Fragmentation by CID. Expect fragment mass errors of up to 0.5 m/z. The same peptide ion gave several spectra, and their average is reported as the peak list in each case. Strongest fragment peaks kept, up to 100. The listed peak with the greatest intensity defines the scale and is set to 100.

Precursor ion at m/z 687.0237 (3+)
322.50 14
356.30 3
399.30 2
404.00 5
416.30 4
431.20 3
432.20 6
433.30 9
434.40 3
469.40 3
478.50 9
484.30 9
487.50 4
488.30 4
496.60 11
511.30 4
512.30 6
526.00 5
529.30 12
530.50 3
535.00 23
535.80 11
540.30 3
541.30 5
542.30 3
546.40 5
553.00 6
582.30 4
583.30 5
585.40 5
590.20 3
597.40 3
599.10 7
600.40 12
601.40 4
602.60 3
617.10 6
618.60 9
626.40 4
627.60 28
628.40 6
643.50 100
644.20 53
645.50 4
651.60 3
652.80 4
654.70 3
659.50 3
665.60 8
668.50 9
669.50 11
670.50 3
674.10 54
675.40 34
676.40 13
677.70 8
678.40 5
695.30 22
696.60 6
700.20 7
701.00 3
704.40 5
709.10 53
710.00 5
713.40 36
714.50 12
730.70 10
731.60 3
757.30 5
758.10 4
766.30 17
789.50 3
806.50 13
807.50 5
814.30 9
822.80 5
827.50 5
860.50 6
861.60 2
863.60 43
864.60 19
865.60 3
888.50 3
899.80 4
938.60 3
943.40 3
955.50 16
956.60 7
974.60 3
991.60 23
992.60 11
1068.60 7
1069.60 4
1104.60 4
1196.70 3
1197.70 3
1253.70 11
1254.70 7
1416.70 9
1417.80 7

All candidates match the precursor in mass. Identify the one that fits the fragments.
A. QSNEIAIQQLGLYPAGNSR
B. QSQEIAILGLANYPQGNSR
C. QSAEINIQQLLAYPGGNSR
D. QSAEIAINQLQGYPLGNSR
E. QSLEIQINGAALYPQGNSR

Answer: D

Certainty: 99%
Fragment assignments: y6²⁺ = 322.50, y4 = 433.30, y4+i = 434.40, b9²⁺ = 478.50, y9²⁺ = 496.60, b5-H2O = 511.30, b5-NH3 = 512.30, b5 = 529.30, b10²⁺ = 535.00, y5 = 546.40, y10²⁺ = 553.00, b6-NH3 = 583.30, b6 = 600.40, b6+i = 601.40, b12-H2O²⁺ = 618.60, y6-NH3 = 626.40, b12²⁺ = 627.60, y6 = 643.50, y12²⁺ = 674.10, b13²⁺ = 709.10, b7 = 713.40, b7+i = 714.50, y13²⁺ = 730.70, y14²⁺ = 766.30, y7-NH3 = 789.50, y7 = 806.50, y7+i = 807.50, b15²⁺ = 814.30, b8 = 827.50, y8 = 863.60, y8+i = 864.60, b9 = 955.50, b9+i = 956.60, y9 = 991.60, y9+i = 992.60, b10 = 1068.60, b10+i = 1069.60, y10 = 1104.60, b11 = 1196.70, b11+i = 1197.70, b12 = 1253.70, b12+i = 1254.70, b13 = 1416.70, b13+i = 1417.80